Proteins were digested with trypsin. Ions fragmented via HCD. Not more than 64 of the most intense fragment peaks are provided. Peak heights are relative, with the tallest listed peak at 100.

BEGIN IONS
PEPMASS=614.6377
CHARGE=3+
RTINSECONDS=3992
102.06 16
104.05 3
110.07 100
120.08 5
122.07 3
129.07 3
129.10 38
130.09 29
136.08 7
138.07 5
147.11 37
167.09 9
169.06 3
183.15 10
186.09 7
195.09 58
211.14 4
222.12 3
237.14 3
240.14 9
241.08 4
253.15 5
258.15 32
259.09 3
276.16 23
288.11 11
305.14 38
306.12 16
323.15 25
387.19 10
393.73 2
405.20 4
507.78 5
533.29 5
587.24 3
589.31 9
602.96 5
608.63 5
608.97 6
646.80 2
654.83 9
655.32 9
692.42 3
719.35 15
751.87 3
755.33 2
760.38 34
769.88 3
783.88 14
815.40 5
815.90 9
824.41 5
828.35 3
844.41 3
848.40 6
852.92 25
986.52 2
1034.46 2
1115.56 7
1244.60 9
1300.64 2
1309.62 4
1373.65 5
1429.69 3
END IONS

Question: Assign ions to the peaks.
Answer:
102.06	imm(E)
104.05	imm(M)
110.07	imm(H)
129.10	y1-H2O
130.09	y1-NH3
136.08	imm(Y)
147.11	y1
167.09	a2
183.15	int. PI-CO
186.09	int. GQ
195.09	b2
211.14	int. PI
241.08	int. EE-H2O
258.15	y2-H2O
259.09	int. EE
276.16	y2
305.14	b3-H2O
306.12	b3-NH3
323.15	b3
387.19	y3-H2O
393.73	b7²⁺
405.20	y3
507.78	b9²⁺
533.29	b5
589.31	b10²⁺
608.63	precursor-H2O³⁺
608.97	precursor-NH3³⁺
646.80	y10-NH3²⁺
654.83	b11²⁺
692.42	int. PIPRVE
719.35	b12²⁺
751.87	y12-NH3²⁺
760.38	y12²⁺
783.88	b13²⁺
815.40	y13-H2O²⁺
815.90	y13-NH3²⁺
824.41	y13²⁺
828.35	y6
844.41	y14-NH3²⁺
848.40	b14²⁺
852.92	y14²⁺
1309.62	y10

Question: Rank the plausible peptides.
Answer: HGQPIPRVEYMEEEK (prob. 99%)

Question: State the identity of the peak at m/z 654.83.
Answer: The peak at m/z 654.83 is assigned to b11²⁺, which represents the first 11 residues (HGQPIPRVEYM), charge 2+.

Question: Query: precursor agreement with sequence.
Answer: Against the calculated m/z of 614.6332, the error is +7.3 ppm.

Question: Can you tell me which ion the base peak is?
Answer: Assignment for m/z 110.07: imm(H), i.e. the immonium ion of histidine.